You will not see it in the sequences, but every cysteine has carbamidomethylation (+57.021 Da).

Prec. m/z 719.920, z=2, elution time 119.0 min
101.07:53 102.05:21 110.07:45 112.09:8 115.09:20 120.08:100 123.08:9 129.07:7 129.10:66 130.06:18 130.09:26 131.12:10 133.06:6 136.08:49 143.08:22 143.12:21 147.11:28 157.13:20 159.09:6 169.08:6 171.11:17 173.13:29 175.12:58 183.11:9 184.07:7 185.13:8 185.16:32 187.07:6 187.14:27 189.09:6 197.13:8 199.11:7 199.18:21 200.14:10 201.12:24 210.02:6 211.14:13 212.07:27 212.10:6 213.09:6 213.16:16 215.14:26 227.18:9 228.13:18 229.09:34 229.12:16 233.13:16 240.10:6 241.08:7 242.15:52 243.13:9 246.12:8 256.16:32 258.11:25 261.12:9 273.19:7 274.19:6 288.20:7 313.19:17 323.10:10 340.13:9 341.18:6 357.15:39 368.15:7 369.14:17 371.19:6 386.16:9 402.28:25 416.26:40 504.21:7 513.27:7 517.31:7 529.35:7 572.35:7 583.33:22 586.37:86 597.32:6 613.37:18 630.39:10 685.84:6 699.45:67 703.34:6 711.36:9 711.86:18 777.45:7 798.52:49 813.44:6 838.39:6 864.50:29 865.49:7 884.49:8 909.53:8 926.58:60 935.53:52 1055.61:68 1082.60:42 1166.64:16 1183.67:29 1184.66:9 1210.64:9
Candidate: AAIQEQVLGLGALR (confidence 99%)
Modifications: none; Chemical formula: C63H111N19O19; Calculated mass: 1437.8304 Da; Intensity explained: 37%; Protein match: Hsp70-binding protein 1 (HSPBP1, Q9NZL4); Protein positions: 177-190; Order not shown by the fragments: G11-A12
Peak annotations: 586.37 y6, 1055.61 y10, 699.45 y7, 926.58 y9, 175.12 y1, 101.07 imm(Q), 242.15 LGA internal, 798.52 y8, 416.26 y4, 256.16 b3, 1183.67 y11, 583.33 y11-H2O²⁺, 143.08 b2, 102.05 imm(E), 115.09 a2, 228.13 GLG internal, 313.19 AIQ internal, 386.16 QEQ internal, 112.09 imm(R-NH3), 368.15 QEQ-H2O internal, 288.20 y2, 513.27 b5, 529.35 y5, 371.19 IQE internal

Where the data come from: This sample is of Homo sapiens origin. Fragmentation mode: HCD.